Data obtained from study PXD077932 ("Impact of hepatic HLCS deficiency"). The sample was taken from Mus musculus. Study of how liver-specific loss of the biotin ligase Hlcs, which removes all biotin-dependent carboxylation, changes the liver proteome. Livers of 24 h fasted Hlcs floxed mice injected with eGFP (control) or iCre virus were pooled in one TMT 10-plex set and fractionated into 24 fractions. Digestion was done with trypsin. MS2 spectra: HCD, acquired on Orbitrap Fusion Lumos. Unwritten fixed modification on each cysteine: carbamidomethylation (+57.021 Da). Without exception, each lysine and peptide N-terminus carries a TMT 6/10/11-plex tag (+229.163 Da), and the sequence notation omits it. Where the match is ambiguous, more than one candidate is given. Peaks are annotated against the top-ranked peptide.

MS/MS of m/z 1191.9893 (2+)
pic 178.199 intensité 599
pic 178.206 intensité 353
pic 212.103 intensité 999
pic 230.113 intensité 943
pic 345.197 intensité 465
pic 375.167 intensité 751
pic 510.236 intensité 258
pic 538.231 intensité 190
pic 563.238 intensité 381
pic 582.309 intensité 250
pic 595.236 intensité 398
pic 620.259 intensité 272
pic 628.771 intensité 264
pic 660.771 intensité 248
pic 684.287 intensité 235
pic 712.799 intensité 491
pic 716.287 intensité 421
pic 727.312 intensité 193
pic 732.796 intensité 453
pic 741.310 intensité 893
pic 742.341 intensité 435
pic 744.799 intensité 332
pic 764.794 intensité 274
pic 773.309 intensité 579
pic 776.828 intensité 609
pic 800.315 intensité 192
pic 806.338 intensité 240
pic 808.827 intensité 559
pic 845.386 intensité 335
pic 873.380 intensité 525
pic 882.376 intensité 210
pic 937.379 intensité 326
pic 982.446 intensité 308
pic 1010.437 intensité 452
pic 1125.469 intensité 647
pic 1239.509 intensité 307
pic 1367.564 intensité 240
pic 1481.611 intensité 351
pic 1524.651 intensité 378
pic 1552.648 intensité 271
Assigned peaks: 212.10 y2-H2O+; 230.11 y2+; 345.20 b1+; 375.17 y3-H2O+; 538.23 y4-H2O+; 582.31 b4-CH4SO+; 716.29 b10++; 742.34 b5-CH4SO+; 744.80 b11++; 764.79 b12-NH3++; 773.31 b12++; 800.32 b13-NH3++; 806.34 b5+; 808.83 b13++; 873.38 b6-CH4SO+; 937.38 b6+; 1010.44 b7-CH4SO+; 1125.47 b8-CH4SO+; 1239.51 b9-CH4SO+; 1367.56 b10-CH4SO+; 1481.61 b12-CH4SO+; 1552.65 b13-CH4SO+
Suggested sequence: DGPM[Oxidation]CMHDNQGGAPNYYPN, 85%
Mods: oxidation on M4; Monoisotopic mass: 2381.9666 Da; Explained intensity: 59%; Bond coverage: 8 of 18; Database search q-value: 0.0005; Protein: Catalase (Cat, P24270); Position in protein: 389-407; Precursor neutral mass: 2381.964 Da